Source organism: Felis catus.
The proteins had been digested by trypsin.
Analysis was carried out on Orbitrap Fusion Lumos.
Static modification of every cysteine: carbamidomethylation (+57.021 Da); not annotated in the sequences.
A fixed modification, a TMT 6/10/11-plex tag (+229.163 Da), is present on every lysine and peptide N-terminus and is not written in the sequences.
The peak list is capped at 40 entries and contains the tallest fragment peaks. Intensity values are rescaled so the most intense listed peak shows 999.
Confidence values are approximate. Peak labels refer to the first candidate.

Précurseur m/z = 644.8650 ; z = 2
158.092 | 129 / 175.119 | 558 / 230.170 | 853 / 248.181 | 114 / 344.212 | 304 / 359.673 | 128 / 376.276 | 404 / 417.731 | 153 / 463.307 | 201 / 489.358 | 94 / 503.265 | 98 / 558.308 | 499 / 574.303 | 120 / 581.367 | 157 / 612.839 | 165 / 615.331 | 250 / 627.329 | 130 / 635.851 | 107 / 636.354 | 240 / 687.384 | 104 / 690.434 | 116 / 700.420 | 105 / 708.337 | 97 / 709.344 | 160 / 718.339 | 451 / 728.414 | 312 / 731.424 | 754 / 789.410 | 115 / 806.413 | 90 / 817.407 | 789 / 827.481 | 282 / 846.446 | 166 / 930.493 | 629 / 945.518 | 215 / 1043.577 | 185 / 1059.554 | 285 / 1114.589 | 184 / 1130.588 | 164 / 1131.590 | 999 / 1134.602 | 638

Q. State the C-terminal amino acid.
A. The residue is arginine (R).

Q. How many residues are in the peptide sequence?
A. A total of 9 residues.

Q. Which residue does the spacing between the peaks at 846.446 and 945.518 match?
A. Gap of 99.072 observed, consistent with residue mass 99.068 for valine (V).

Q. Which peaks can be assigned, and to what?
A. 158.092 is y1-NH3, 175.119 is y1, 230.170 is cleaved tag, 344.212 is b1, 558.308 is b3, 636.354 is precursor-NH3²⁺, 718.339 is b4, 731.424 is y6, 789.410 is a5, 817.407 is b5, 846.446 is y7, 930.493 is b6, 945.518 is y8, 1043.577 is b7

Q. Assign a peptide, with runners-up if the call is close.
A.
1) NVDCVLLAR (99%)

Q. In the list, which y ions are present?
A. y1, y6, y7 and y8.

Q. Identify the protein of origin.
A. S-methyl-5'-thioadenosine phosphorylase (MTAP, A0ABI7Y5T0), residues 52 to 60.